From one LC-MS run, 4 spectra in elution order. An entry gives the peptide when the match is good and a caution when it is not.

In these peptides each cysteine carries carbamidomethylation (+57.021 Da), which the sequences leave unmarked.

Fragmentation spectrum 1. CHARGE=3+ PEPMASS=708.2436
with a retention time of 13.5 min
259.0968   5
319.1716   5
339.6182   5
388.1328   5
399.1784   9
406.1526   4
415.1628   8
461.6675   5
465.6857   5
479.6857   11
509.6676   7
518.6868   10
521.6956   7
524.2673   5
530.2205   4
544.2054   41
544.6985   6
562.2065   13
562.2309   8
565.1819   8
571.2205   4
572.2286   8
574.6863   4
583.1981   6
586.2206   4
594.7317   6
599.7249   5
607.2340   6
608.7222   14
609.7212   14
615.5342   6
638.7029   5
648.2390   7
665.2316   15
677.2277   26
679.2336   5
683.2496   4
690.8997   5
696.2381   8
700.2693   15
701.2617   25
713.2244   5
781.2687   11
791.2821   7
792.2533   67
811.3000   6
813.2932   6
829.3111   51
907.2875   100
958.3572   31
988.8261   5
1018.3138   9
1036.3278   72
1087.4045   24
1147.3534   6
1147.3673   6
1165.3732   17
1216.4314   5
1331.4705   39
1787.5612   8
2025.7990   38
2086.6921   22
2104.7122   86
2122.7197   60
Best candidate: FNHDGEEEEEDDDY(ph)GSR
How sure: 0.99
Modifications: phosphorylation on Y14 | Intensity explained: 65% | Residues whose order the peaks leave open: F1-H3, D4-G5, G15-R17
Explained peaks:
  319.1716 y3
  562.2065 y4
  677.2277 y5
  792.2533 y6
  907.2875 y7
  1036.3278 y8
  1165.3732 y9
  583.1981 y9^2
  399.1784 b3
  571.2205 b5
  700.2693 b6
  829.3111 b7
  415.1628 b7^2
  958.3572 b8
  479.6857 b8^2
  1087.4045 b9
  544.2054 b9^2
  1216.4314 b10
  608.7222 b10^2
  1331.4705 b11
  781.2687 b13^2
  1018.3138 y8-18
  509.6676 y8-18^2
  1147.3534 y9-18
  638.7029 y10-18^2
  683.2496 b6-17
  811.3000 b7-18
  406.1526 b7-18^2
  599.7249 b10-18^2
  2122.7197 precursor

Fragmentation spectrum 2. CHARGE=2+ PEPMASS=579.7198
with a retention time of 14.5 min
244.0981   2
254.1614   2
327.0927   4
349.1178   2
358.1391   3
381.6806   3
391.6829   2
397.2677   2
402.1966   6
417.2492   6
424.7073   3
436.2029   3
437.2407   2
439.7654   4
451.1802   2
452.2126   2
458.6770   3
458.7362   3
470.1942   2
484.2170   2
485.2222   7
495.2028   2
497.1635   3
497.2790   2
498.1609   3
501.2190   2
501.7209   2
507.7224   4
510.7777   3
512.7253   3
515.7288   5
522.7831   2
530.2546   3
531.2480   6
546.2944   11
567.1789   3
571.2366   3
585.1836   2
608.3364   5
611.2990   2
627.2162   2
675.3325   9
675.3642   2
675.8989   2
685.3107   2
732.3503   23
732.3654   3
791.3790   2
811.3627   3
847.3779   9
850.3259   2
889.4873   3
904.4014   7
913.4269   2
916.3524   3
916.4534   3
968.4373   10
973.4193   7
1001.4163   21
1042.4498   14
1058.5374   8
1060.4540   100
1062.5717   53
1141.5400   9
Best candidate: S(ph)SGDGEELER
How sure: 0.50
Other candidates: SS(ph)GDGEELER - 0.45
These differ only in where the modification sits.
Explained peaks, assuming the first:
  417.2492 y3
  546.2944 y4
  675.3325 y5
  732.3503 y6
  847.3779 y7
  904.4014 y8
  973.4193 y9-18

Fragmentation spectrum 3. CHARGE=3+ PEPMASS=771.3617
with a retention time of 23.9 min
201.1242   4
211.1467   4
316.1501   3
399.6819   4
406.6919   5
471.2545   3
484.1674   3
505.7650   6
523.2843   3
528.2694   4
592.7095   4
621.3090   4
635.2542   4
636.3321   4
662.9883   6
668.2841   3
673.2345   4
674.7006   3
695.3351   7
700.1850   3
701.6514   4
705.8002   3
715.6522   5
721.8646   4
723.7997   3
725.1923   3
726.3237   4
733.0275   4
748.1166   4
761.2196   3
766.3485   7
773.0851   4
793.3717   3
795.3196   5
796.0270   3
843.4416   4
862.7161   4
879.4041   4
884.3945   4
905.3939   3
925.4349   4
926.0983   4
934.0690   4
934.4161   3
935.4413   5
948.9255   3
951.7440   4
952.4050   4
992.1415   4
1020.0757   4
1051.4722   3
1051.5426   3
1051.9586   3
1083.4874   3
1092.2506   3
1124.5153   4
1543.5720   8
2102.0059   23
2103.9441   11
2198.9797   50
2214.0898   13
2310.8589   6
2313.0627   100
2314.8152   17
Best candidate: IPSTENSSQEISVEERT(ph)PTK
How sure: 0.65
Other candidates: IPSTENSSQEISVEERTPT(ph)K - 0.20
These differ only in where the modification sits.
Explained peaks, assuming the first:
  1051.4722 y18^2
  2198.9797 y19
  211.1467 b2
  528.2694 b5
  1083.4874 b19^2
  793.3717 y6-18
  471.2545 y8-98^2
  884.3945 y15-17^2
  948.9255 y16-17^2
  935.4413 b17-98^2

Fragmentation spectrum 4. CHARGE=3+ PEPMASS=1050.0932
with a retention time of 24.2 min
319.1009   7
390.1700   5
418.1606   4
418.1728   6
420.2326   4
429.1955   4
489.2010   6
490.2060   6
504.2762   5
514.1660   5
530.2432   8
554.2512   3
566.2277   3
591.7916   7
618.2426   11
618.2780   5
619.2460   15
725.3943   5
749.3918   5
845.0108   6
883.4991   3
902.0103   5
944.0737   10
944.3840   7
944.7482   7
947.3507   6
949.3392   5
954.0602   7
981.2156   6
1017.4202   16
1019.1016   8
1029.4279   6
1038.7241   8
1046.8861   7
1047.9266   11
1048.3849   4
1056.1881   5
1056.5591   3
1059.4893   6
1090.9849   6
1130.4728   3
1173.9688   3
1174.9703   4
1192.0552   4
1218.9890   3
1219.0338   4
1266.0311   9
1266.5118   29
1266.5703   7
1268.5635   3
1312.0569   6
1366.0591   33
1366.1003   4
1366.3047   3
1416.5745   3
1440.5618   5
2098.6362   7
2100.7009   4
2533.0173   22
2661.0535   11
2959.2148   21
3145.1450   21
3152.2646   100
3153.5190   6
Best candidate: (ac)-M(ox)EVAEPSSPTEEEEEEEEHS(ph)AEPRPR
How sure: 0.55
Other candidates: (ac)-M(ox)EVAEPSS(ph)PTEEEEEEEEHSAEPRPR - 0.25; (ac)-M(ox)EVAEPSSPT(ph)EEEEEEEEHSAEPRPR - 0.10
These differ only in where the modification sits.
Explained peaks, assuming the first:
  725.3943 y6
  1416.5745 y11
  1130.4728 y18^2
  1173.9688 y19^2
  1266.0311 y21^2
  1366.0591 y23^2
  2959.2148 y25
  319.1009 b2
  418.1606 b3
  489.2010 b4
  618.2426 b5
  390.1700 a3
  1017.4202 precursor-98^3
  429.1955 internal EVAE

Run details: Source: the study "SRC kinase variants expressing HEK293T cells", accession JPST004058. The sample is from Homo sapiens. Sample conditions: strain: HEK293T; material: cell lysate; extract: TiO2 phosphopeptide enrichment. For digestion, trypsin was used.